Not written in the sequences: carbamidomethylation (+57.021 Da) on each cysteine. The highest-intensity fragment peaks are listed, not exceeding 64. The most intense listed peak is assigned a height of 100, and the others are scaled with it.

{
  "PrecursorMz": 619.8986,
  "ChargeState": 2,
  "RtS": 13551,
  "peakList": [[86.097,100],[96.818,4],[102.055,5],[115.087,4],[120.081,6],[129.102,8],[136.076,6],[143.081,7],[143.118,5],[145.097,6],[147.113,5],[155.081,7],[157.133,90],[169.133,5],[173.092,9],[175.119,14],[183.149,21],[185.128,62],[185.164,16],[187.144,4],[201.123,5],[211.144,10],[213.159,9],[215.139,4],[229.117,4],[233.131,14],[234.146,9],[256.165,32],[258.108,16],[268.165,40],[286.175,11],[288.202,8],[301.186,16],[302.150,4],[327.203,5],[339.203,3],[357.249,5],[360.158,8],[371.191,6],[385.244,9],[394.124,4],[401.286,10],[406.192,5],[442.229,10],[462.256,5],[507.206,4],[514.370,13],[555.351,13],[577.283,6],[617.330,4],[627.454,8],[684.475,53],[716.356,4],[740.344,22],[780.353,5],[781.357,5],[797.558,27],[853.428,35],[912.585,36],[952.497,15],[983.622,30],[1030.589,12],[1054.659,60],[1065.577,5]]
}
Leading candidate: AIAADLGLLLLR
Assignment confidence: strong, 90%
Elemental formula: C57H103N15O15 | Monoisotopic mass: 1237.7758 Da | Cleavages seen: 10 of 11 | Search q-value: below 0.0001 | Observed mass: 1237.783 Da | Stretches of unproven order: A1-I2
Peaks accounted for: 86.097 immonium L/I | 115.087 internal-AA-28 | 143.081 internal-AA | 157.133 a2 | 175.119 y1 | 185.128 b2 | 201.123 internal-DL-28 | 229.117 internal-DL | 256.165 b3 | 258.108 internal-AAD | 288.202 y2 | 327.203 b4 | 371.191 internal-IAAD | 401.286 y3 | 442.229 b5 | 514.370 y4 | 627.454 y5 | 684.475 y6 | 797.558 y7 | 912.585 y8 | 983.622 y9 | 1054.659 y10
Probably co-isolated: ATLVIYDDLSK, 2+, precursor 619.34. Ions: 147.113 y1 | 173.092 b2 | 234.146 y2 | 286.175 b3 | 385.244 b4 | 462.256 y4 | 577.283 y5 | 740.344 y6 | 853.428 y7 | 952.497 y8 | 1065.577 y9

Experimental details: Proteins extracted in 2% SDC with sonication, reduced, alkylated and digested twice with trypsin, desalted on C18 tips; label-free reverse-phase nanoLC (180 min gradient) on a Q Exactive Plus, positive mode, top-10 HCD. Cleaved with trypsin. Precursors were fragmented using HCD.